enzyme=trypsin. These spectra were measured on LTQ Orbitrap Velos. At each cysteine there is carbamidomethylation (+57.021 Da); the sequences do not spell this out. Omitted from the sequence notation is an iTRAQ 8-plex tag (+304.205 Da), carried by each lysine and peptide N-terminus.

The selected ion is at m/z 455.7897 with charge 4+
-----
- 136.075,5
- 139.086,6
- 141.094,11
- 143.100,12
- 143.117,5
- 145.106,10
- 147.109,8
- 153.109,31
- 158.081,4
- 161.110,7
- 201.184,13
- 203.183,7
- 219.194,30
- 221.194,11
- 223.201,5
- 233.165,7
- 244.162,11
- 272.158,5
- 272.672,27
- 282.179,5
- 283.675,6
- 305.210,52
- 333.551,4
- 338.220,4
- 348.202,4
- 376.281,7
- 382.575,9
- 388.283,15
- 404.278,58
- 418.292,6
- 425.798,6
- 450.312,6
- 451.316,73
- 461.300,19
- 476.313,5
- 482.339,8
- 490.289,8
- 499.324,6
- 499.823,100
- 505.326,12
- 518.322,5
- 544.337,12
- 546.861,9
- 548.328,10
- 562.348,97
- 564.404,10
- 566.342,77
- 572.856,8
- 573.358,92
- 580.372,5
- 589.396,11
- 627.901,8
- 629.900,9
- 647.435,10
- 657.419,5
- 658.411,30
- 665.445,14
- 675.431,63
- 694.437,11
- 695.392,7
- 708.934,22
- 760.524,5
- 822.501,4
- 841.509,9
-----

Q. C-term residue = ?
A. Lysine (K)

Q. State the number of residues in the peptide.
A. Number of residues: 8.

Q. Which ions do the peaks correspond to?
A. {"y3++": 499.82, "b3": 562.35, "y4++": 573.36, "y2": 566.34, "y1": 451.32, "b4": 675.43, "b1": 404.28, "whole tag": 305.21, "y6++": 658.41, "y7++": 708.93, "b3-H2O": 544.34, "b2": 505.33, "a4": 647.44, "y2-H2O": 548.33, "y5++": 629.90, "y4+++": 382.58, "b6++": 627.90, "a1": 376.28, "y2++": 283.68, "internal-FK": 580.37, "internal-TGL": 272.16, "b4-H2O": 657.42, "y3+++": 333.55, "b5": 822.50}

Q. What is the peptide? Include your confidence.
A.
1. VTGLFKDK	0.99

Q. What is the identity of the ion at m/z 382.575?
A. m/z: 382.575 | Ion: y4+++ | Description: the last 4 residues (FKDK), charge 3+

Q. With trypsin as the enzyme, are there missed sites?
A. 1 skipped, after K6.

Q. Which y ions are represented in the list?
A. y1, y2, y3, y4, y5, y6 and y7.

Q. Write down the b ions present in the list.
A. b1, b2, b3, b4, b5 and b6.